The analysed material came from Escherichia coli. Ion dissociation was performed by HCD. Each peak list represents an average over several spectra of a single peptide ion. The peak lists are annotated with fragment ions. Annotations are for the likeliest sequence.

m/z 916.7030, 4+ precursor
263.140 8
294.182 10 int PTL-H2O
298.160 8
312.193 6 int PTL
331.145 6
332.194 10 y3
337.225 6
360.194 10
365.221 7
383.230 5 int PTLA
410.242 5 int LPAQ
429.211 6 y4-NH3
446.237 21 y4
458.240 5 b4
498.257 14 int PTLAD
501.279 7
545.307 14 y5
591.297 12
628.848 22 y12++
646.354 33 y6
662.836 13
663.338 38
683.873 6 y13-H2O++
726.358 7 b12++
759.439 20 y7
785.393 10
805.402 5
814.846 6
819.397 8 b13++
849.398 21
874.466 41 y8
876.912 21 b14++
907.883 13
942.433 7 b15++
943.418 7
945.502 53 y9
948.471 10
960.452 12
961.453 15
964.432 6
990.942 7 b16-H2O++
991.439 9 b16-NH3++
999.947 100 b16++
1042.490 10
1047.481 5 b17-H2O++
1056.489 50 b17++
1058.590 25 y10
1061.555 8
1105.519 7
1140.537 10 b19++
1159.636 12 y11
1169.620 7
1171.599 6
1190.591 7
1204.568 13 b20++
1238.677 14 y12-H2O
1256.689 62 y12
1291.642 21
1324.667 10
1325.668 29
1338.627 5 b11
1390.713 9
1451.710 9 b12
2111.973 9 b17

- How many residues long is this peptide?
  32 residues in total.

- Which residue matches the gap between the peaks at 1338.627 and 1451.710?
  Spacing 113.083 -> leucine or isoleucine (L/I), residue mass 113.084.

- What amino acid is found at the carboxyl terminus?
  K, lysine.

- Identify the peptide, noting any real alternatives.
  {"LAWSYQTVHHDLWDMDLPAQPTLADITVNGQK": "99%"}